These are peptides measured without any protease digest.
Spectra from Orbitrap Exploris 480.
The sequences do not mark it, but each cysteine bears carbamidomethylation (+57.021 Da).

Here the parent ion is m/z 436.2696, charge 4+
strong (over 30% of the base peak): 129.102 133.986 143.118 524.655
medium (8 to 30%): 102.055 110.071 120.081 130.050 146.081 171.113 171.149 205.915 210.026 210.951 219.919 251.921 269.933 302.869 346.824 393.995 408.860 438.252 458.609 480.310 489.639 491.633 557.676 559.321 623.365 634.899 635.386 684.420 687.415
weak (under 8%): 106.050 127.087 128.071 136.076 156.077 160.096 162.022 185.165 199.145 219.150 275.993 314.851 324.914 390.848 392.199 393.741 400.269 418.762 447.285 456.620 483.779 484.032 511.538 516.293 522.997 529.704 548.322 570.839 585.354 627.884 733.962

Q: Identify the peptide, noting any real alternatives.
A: AVVVKKIETRDGKLVS
P(correct): 99%

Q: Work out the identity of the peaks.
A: imm(E) = 102.06, y1+ = 106.05, a2+ = 143.12, b2+ = 171.11, y14++++ = 393.74, y14++++ M+1 = 394.00, y8++ = 438.25, y12+++ = 458.61, y13+++ = 491.63, y14+++ = 524.66, y15+++ = 557.68, y10++ = 559.32, y11++ = 623.37, y12++ = 687.42